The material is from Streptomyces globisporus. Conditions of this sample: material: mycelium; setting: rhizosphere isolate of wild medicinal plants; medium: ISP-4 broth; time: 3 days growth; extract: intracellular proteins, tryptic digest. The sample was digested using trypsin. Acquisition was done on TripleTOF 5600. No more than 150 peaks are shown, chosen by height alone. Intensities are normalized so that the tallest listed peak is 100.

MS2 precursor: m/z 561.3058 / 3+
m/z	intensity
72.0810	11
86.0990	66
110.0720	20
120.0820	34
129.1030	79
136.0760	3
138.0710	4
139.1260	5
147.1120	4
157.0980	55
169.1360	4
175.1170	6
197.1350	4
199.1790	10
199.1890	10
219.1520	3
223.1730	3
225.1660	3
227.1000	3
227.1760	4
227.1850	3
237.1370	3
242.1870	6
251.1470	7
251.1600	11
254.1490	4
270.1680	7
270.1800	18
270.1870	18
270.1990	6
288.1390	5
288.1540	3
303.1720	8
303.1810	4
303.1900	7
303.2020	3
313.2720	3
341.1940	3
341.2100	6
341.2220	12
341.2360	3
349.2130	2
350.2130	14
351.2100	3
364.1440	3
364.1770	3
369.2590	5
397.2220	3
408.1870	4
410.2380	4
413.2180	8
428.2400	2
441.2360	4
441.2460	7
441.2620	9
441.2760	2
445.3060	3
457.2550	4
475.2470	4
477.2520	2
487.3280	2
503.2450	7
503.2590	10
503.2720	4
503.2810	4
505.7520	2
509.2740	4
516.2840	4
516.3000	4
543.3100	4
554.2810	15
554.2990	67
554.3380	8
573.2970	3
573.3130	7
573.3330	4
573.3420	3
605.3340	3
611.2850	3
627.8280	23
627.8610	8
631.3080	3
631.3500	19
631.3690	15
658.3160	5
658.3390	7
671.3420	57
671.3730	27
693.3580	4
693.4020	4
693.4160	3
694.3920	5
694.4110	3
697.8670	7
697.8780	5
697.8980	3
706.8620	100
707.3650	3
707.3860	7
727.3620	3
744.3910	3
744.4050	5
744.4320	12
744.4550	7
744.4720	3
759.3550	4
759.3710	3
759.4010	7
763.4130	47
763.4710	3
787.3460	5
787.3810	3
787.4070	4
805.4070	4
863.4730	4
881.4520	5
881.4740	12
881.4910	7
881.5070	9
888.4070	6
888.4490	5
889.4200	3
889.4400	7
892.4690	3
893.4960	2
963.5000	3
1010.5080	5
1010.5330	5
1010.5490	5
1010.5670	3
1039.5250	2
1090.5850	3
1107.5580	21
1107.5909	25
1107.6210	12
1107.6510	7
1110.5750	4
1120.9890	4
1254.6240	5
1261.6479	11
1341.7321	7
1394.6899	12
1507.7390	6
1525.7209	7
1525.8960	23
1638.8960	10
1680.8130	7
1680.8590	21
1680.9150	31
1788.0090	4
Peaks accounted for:
mz,ion
706.8620,y12^2
129.1030,a1
554.2990,y9^2
86.0990,immonium L/I
671.3420,y11^2
157.0980,b1
763.4130,y13^2
120.0820,immonium F
1107.5909,y9
627.8280,y10^2
110.0720,immonium H
631.3500,y5
270.1800,b2
744.4320,y6
341.2220,b3
1394.6899,y12-H2O
503.2590,y4
251.1470,int HL
441.2460,y7^2
697.8670,y12-H2O^2
881.4910,y7
242.1870,a2
175.1170,y1
1010.5330,y8
509.2740,y13^3
303.1810,y2
863.4730,y7-H2O
410.2380,b4-H2O
707.3650,y12^2 iso1
227.1000,int PE
605.3340,int PEHLK
428.2400,b4
Proposed peptide: (+43.01)-IIASFPEHLKAEQR - good, 85% or none of these - speculative, 15%
Calculated monoisotopic mass: 1680.8948 Da; Mass error: +0.5 ppm; Bond coverage: 12 of 13; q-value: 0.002; Order not fixed by the main ion series: A11-E12